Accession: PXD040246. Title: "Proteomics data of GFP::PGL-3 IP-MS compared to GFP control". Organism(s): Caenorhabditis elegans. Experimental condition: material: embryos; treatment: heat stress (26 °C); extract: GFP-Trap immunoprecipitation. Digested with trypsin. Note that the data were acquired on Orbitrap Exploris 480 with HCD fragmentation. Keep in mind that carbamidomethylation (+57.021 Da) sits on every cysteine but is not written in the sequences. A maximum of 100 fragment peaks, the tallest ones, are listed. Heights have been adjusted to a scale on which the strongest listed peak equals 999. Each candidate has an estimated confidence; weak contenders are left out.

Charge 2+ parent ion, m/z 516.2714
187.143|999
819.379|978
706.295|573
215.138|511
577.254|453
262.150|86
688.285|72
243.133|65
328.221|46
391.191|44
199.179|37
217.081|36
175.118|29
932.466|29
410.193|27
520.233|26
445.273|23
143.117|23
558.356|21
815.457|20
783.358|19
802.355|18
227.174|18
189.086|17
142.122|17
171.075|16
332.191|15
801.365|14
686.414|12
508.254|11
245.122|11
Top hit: TDEQILNAK (highly likely, 90%)
Modifications: none | Molecular formula: C43H74N12O17 | Monoisotopic mass: 1030.5295 Da | Mass error: -1.2 ppm | Intensity explained: 3% | Bonds covered: 5 of 8 | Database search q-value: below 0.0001 | Protein match: Condensin-2 complex subunit kle-2 (kle-2, P34341) | Observed mass: 1030.528 Da | Order taken from the database: T1-D2, N7-K9
Assigned peaks: 332.19 [y3] | 445.27 [y4] | 558.36 [y5] | 686.41 [y6] | 815.46 [y7] | 217.08 [b2] | 189.09 [a2]